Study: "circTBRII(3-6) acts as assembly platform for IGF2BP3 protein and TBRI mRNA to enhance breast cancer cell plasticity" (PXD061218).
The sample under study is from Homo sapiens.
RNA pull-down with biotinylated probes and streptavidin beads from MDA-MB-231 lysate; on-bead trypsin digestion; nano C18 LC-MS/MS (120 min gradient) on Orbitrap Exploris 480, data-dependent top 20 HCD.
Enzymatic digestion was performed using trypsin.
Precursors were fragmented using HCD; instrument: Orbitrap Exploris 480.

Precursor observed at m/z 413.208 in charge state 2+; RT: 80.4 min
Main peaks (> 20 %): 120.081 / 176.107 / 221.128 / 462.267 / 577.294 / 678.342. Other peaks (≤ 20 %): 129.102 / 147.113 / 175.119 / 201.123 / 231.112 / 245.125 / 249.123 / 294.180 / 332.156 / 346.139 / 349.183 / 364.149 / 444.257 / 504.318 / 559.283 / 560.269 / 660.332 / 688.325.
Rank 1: FTDLSSR
Confidence in the match: high
Could also be: nothing close
Modifications: none; Formula: C35H56N10O13; Protein: X-ray repair cross-complementing protein 5 (XRCC5, P13010); Location: 135-141; Protein's organism: Homo sapiens; Neutral mass: 824.401 Da; Peptide ends: one end was not made by the enzyme; Order taken from the database: none
Peaks accounted for: imm F = 120.081, y5 = 577.294, y6 = 678.342, y4 = 462.267, a2 = 221.128, y3 = 349.183, y1 = 175.119, b2 = 249.123, y3-NH3 = 332.156, b2-H2O = 231.112, int. LS = 201.123, y6-H2O = 660.332, y2-NH3 = 245.125, b3 = 364.149, y5-H2O = 559.283, y4-H2O = 444.257, y5-NH3 = 560.269, b3-H2O = 346.139